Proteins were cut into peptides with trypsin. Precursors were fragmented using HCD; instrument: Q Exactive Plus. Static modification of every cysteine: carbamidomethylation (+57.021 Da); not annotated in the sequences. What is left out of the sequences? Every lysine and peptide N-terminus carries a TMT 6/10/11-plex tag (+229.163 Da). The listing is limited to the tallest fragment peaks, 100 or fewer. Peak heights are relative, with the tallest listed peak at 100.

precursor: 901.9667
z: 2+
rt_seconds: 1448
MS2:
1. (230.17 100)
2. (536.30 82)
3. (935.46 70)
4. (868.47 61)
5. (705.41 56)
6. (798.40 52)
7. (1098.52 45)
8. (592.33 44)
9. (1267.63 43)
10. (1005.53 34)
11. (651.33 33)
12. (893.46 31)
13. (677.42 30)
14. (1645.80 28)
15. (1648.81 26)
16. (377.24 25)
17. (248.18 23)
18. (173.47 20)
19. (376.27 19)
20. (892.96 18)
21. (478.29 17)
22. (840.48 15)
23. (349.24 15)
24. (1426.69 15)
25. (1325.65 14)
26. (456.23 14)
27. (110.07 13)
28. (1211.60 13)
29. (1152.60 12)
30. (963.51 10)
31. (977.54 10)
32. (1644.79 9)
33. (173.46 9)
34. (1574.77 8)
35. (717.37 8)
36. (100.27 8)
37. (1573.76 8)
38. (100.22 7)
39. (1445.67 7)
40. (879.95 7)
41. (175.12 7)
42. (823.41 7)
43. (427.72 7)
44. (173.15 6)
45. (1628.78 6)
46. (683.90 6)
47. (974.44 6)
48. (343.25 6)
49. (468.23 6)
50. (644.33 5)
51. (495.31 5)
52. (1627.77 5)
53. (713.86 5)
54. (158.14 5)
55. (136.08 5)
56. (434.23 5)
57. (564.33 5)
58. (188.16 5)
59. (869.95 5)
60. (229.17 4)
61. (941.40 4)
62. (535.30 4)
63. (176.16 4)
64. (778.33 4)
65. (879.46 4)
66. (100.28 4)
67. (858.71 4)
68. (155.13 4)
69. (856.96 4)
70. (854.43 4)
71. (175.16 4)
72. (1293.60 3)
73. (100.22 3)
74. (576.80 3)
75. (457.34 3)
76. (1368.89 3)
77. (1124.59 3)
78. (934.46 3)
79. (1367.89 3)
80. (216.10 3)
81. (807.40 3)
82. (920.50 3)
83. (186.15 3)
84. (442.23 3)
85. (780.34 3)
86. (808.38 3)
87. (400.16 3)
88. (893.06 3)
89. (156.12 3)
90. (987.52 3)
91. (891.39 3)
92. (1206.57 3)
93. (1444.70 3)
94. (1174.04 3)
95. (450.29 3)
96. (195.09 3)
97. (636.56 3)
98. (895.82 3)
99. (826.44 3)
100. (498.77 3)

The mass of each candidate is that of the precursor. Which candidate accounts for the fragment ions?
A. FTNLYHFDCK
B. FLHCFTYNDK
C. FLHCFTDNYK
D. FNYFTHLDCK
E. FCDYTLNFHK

Answer: A

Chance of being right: 0.99
Ions assigned: {"tag ion": 230.17, "y2": 536.30, "y5": 935.46, "b5": 868.47, "b4": 705.41, "y4": 798.40, "y6": 1098.52, "b3": 592.33, "b8": 1267.63, "b6": 1005.53, "y3": 651.33, "prec-NH3²⁺": 893.46, "a4": 677.42, "b1": 377.24, "y1": 376.27, "prec-H2O²⁺": 892.96, "b2": 478.29, "a5": 840.48, "a1": 349.24, "y9": 1426.69, "y8": 1325.65, "H immonium": 110.07, "y7": 1211.60, "b7": 1152.60, "a6": 977.54, "y5²⁺": 468.23, "y9²⁺": 713.86, "Y immonium": 136.08, "a3": 564.33, "b7²⁺": 576.80, "internal-TN": 216.10, "internal-HFD": 400.16, "b6-H2O": 987.52, "a2": 450.29}